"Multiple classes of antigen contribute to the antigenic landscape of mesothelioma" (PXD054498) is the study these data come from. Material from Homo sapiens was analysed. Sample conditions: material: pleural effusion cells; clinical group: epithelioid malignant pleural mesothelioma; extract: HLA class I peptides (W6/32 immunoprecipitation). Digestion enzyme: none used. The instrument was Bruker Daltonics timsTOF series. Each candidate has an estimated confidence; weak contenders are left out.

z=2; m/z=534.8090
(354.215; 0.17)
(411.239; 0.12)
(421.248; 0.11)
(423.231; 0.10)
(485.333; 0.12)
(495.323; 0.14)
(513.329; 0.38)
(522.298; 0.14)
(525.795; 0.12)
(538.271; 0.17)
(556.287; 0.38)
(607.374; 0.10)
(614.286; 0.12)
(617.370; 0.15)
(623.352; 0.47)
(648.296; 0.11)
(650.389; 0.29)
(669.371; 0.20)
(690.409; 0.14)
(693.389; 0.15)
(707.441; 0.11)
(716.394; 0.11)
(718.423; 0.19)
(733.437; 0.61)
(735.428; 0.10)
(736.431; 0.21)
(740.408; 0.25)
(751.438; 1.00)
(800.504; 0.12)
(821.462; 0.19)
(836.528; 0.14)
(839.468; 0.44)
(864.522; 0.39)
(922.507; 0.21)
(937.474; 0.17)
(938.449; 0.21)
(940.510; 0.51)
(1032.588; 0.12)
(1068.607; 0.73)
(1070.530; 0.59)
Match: KTVAIHTLW
Confidence in the match: 99%
Elemental formula: C51H81N13O12
Precursor mass error: -8.7 ppm
Share of listed intensity explained: 66%
Protein's organism: Homo sapiens
Measured neutral mass: 1067.603 Da
Residues the ladder does not order: none
Fragment annotation:
| m/z | ion |
|---|---|
| 411.239 | y7-H2O 2+ |
| 421.248 | VAIH internal |
| 423.231 | AIHT internal |
| 485.333 | a5 |
| 495.323 | b5-H2O |
| 513.329 | b5 |
| 525.795 | parent-H2O 2+ |
| 538.271 | y4-H2O |
| 556.287 | y4 |
| 650.389 | b6 |
| 669.371 | y5 |
| 733.437 | b7-H2O |
| 740.408 | y6 |
| 751.438 | b7 |
| 821.462 | y7-H2O |
| 836.528 | a8 |
| 839.468 | y7 |
| 864.522 | b8 |
| 922.507 | y8-H2O |
| 940.510 | y8 |
| 1068.607 | parent |